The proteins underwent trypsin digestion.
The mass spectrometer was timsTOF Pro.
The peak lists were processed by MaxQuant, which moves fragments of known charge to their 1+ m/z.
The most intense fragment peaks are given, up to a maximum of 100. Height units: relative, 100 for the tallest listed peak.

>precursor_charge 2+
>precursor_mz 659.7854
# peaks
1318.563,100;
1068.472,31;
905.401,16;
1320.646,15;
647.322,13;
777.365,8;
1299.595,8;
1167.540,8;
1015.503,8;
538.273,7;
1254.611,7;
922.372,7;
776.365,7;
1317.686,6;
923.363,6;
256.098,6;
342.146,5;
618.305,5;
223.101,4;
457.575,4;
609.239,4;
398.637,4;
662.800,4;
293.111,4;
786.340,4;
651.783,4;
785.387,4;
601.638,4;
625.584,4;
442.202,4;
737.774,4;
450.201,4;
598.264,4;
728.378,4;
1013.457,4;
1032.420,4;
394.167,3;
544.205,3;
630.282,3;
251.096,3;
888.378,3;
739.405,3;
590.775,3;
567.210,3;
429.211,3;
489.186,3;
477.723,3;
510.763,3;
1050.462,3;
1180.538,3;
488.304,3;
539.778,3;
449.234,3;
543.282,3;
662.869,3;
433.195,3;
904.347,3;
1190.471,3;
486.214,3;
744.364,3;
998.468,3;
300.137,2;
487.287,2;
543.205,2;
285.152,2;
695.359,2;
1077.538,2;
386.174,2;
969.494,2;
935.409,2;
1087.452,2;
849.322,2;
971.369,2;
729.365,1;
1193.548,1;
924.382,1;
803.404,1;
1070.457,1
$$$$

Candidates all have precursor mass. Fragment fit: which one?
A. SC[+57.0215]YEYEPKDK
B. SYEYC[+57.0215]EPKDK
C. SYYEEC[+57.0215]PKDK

C fits best. For the b and y ions, the match counts are 1 for A, 4 for B and 6 for C.

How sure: firm
Annotated peaks:
386.174  a3
487.287  y4
543.205  b4
630.282  y5-NH3
647.322  y5
776.365  y6
888.378  y7-NH3
905.401  y7
1050.462  y8-H2O
1068.472  y8
1318.563  p